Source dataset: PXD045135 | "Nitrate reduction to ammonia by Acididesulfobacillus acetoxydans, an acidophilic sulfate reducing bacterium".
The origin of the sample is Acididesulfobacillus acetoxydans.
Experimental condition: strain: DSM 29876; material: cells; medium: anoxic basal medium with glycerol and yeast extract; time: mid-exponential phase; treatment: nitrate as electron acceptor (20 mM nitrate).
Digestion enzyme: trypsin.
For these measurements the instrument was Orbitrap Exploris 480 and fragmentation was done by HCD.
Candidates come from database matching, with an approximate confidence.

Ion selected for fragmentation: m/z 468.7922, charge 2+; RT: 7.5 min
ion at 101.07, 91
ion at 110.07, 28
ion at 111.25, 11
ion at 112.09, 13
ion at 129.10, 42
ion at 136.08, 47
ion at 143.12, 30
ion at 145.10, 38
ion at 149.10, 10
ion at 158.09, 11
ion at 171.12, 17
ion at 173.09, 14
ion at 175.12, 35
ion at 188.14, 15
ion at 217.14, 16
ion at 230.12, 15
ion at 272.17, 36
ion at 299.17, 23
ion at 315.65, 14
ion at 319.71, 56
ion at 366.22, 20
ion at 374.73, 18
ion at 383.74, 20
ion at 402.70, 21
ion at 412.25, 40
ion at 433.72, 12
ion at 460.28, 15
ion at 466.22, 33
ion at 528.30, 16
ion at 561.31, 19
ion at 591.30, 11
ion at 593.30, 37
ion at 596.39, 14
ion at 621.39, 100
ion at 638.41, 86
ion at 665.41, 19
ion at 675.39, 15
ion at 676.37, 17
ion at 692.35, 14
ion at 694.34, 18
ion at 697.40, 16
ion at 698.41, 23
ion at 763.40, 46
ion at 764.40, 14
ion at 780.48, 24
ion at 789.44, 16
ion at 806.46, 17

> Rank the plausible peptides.
LGQPLRPR - very high

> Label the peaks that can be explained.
{"621.39": "y5-NH3", "101.07": "imm. Q", "638.41": "y5", "319.71": "y5++", "412.25": "y7++", "272.17": "y2", "175.12": "y1", "143.12": "a2", "299.17": "b3", "383.74": "y6++", "665.41": "b6", "171.12": "b2", "460.28": "p-NH3++", "112.09": "imm. R-NH3", "158.09": "y1-NH3"}

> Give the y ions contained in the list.
y1, y2, y5, y6 and y7.

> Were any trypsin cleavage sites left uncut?
Count: 0.

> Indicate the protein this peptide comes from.
Abasic site processing protein (DEACI_0893, A0A8S0WWF1), residues 22 to 29.

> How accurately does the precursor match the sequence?
We calculate m/z 468.7905, so the error is +3.6 ppm.